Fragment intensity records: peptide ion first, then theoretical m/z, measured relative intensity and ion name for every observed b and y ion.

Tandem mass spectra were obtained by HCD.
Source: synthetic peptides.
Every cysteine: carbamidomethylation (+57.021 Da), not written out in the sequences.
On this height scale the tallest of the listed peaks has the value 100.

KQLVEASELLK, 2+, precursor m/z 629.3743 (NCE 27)
147.11 32 y_1
257.16 19 b_2
260.20 23 y_2
370.24 23 b_3
373.28 15 y_3
443.24 3 b_8++
444.76 2 y_8++
469.31 17 b_4
499.78 4 b_9++
502.32 4 y_4
556.32 35 b_10++
565.33 15 y_10++
589.36 12 y_5
598.36 8 b_5
660.39 27 y_6
669.39 5 b_6
756.43 3 b_7
789.44 46 y_7
885.47 19 b_8
888.50 52 y_8
998.55 25 b_9
1001.59 100 y_9
1111.64 25 b_10
1129.65 60 y_10

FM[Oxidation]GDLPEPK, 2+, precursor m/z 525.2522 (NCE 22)
244.17 58 y_2
295.11 67 b_2
451.72 33 y_8++
467.16 8 b_4
470.26 33 y_4
580.24 17 b_5
583.34 17 y_5
755.39 100 y_7
806.34 17 b_7
902.43 8 y_8

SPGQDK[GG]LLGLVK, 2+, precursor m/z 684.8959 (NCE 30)
147.11 31 y_1
185.09 18 b_2
242.11 7 b_3
246.18 31 y_2
359.27 4 y_3
370.17 11 b_4
416.29 39 y_4
485.20 10 b_5
500.31 2 y_8++
505.77 4 b_9++
529.37 18 y_5
562.31 6 b_10++
564.34 7 y_9++
592.85 34 y_10++
641.38 100 y_11++
642.45 16 y_6
727.34 6 b_6
840.42 12 b_7
884.59 17 y_7
953.51 13 b_8
999.62 30 y_8
1010.53 7 b_9
1123.61 16 b_10
1127.68 10 y_9
1184.70 35 y_10
1222.68 11 b_11

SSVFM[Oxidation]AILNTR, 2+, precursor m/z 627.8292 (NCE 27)
175.07 15 b_2
175.12 9 y_1
274.14 30 b_3
276.17 14 y_2
390.21 42 y_3
417.73 11 y_7++
421.21 13 b_4
491.26 65 y_8++
503.29 72 y_4
540.80 7 y_9++
568.24 7 b_5
616.38 44 y_5
639.28 8 b_6
687.41 100 y_6
752.36 9 b_7
834.45 71 y_7
981.52 61 y_8
1080.59 10 y_9

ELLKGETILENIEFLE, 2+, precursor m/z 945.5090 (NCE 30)
148.06 34 y_1
243.13 80 b_2
261.14 81 y_2
356.22 18 b_3
408.21 27 y_3
442.76 6 b_8++
499.30 17 b_9++
537.26 11 y_4
563.82 49 b_10++
620.84 96 b_11++
670.38 25 b_6
677.38 86 b_12++
741.91 14 b_13++
771.42 36 b_7
884.51 100 b_8
997.59 61 b_9
1126.64 61 b_10
1240.68 96 b_11
1353.76 27 b_12
1482.81 45 b_13
1629.87 11 b_14

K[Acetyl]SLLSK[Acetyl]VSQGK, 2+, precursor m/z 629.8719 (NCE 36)
147.11 18 y_1
204.13 37 y_2
258.14 100 b_2
332.19 18 y_3
371.23 85 b_3
419.22 100 y_4
484.31 7 b_4
518.29 45 y_5
571.34 5 b_5
688.40 29 y_6
775.43 95 y_7
888.51 63 y_8
1001.60 42 y_9
1088.63 42 y_10

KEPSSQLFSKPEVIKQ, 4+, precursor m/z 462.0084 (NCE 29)
147.08 28 y_1
258.14 10 b_2
275.17 22 y_2
329.16 4 b_6++
355.20 5 b_3
357.21 10 y_6++
359.21 12 y_9+++
385.71 3 b_7++
388.26 6 y_3
396.90 3 y_10+++
421.26 11 y_7++
442.23 24 b_4
464.78 35 y_8++
487.32 3 y_4
524.29 3 b_14+++
529.26 21 b_5
529.96 3 y_14+++
538.31 100 y_9++
566.99 1 b_15+++
594.85 40 y_10++
616.37 2 y_5
657.32 44 b_6
658.88 1 y_11++
702.40 1 y_12++
713.42 37 y_6
770.40 6 b_7
841.51 4 y_7
928.55 6 y_8

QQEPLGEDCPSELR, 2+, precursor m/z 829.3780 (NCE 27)
175.12 8 y_1
257.12 24 b_2
288.20 16 y_2
386.17 31 b_3
417.25 3 y_3
504.28 3 y_4
531.73 1 y_9++
588.27 3 y_10++
596.30 2 b_5
601.33 31 y_5
636.80 100 y_11++
653.33 1 b_6
701.32 10 y_12++
761.36 31 y_6
765.35 4 y_13++
782.37 2 b_7
876.39 28 y_7
897.39 1 b_8
1005.43 14 y_8
1057.43 1 b_9
1062.45 59 y_9
1175.54 9 y_10
1272.59 84 y_11
1401.63 19 y_12

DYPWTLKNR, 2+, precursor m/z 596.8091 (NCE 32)
175.12 2 y_1
279.10 4 b_2
289.16 2 y_2
376.15 2 b_3
409.24 7 y_6++
417.26 5 y_3
457.76 100 y_7++
530.34 7 y_4
539.30 9 y_8++
631.39 29 y_5
817.47 16 y_6
914.52 25 y_7

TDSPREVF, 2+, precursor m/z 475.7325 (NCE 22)
166.09 71 y_1
217.08 67 b_2
265.15 3 y_2
304.11 16 b_3
324.18 2 y_5++
343.66 2 b_6++
367.70 13 y_6++
550.30 3 y_4
557.27 1 b_5
647.35 45 y_5
686.31 8 b_6
734.38 100 y_6
785.38 56 b_7
849.41 15 y_7

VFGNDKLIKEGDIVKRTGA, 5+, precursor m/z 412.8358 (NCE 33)
247.14 8 b_2
266.66 5 y_5++
316.20 11 y_6++
339.20 11 b_9+++
372.74 28 y_7++
404.23 37 y_4
430.25 9 y_8++
458.76 26 y_9++
523.29 30 y_10++
532.32 100 y_5
548.32 17 y_15+++
586.34 11 y_16+++
587.33 89 y_11++
605.34 48 y_17+++
631.39 80 y_6
643.88 38 y_12++
700.42 40 y_13++
744.47 26 y_7
764.46 12 y_14++
821.98 9 y_15++
859.50 9 y_8
916.52 32 y_9
1045.56 31 y_10
1173.66 8 y_11

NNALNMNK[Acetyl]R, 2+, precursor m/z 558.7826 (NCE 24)
175.12 7 y_1
229.09 53 b_2
300.13 67 b_3
345.22 10 y_2
352.68 2 y_5++
409.22 5 y_6++
413.21 10 b_4
444.74 2 y_7++
459.27 28 y_3
501.76 9 y_8++
527.26 2 b_5
590.31 29 y_4
704.35 100 y_5
817.43 74 y_6
888.47 49 y_7
1002.51 14 y_8

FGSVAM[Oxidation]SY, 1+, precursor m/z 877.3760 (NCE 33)
182.08 9 y_1
205.10 37 b_2
269.11 38 y_2
292.13 100 b_3
391.20 12 b_4
416.15 88 y_3
462.23 17 b_5
487.19 38 y_4
609.27 12 b_6
696.30 8 b_7